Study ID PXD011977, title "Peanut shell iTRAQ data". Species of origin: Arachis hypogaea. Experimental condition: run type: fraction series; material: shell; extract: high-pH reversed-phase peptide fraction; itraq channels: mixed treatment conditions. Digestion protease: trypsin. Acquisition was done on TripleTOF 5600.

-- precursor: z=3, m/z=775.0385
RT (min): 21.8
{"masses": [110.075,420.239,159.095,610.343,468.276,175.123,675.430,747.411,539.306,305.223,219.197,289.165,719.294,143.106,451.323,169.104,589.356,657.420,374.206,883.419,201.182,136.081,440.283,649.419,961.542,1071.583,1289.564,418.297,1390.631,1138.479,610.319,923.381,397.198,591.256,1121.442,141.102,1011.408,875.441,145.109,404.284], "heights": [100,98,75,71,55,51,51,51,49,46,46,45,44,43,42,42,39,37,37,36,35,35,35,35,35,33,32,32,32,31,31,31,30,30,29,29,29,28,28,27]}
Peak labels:
m/z 875.441: y7
m/z 1289.564: y11
m/z 1390.631: y12
m/z 468.276: b1
m/z 539.306: b2
m/z 610.343: b3
m/z 747.411: b4
m/z 374.206: b4++
m/z 440.283: a1
Candidate: [iTRAQ8plex]-YAAHWTGDNQGTWENLR
Conf.: 90%
PTMs: an iTRAQ 8-plex tag on the N-terminus
Theoretical neutral mass: 2322.1084 Da
Intensity explained: 23%
Cleavages seen: 7 of 16
Observed mass: 2322.094 Da